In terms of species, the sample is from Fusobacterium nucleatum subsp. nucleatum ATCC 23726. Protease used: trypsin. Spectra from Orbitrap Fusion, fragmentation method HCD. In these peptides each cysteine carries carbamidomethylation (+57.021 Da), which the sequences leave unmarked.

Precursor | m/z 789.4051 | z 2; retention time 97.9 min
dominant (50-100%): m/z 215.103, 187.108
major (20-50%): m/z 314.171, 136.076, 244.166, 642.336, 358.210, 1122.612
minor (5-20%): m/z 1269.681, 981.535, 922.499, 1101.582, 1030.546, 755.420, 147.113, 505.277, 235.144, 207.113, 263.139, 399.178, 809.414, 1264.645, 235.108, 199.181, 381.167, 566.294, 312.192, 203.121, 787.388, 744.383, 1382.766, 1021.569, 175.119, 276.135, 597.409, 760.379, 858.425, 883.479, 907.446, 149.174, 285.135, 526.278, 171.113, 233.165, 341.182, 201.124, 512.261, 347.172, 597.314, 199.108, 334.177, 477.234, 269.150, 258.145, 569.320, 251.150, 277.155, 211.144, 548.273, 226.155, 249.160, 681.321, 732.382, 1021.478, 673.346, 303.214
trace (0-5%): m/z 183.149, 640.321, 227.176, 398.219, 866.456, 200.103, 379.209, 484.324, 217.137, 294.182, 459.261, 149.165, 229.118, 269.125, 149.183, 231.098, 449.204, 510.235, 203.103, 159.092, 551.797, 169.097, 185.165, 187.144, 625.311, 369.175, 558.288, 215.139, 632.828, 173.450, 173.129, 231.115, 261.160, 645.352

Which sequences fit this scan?
DVVYAFQLHFNPK (probable, 90%)

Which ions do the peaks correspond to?
Y immonium at 136.076 | y1 at 147.113 | a2 at 187.108 | internal YA-CO at 207.113 | b2 at 215.103 | y2-H2O at 226.155 | internal YA at 235.108 | internal VY-CO at 235.144 | y2 at 244.166 | internal LH at 251.150 | internal VY at 263.139 | internal FQ at 276.135 | internal HF at 285.135 | b3 at 314.171 | internal VYA at 334.177 | y3-NH3 at 341.182 | internal AFQ at 347.172 | y3 at 358.210 | internal QLH at 379.209 | internal LHF at 398.219 | internal HFN at 399.178 | b4 at 477.234 | y4 at 505.277 | internal YAFQ at 510.235 | internal LHFN at 512.261 | internal FQLH at 526.278 | b5 at 548.273 | y5-NH3 at 625.311 | y10 2+ at 632.828 | y5 at 642.336 | y6 at 755.420 | y7-NH3 at 866.456 | y7 at 883.479 | y8 at 1030.546 | y9 at 1101.582 | y10 at 1264.645

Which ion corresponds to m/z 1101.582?
m/z 1101.582 corresponds to y9, i.e. the last 9 residues (AFQLHFNPK), charge 1+.

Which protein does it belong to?
N-acetylmuramoyl-L-alanine amidase (amiD, D5RC64), residues 266 to 278.

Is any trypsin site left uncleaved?
No, none.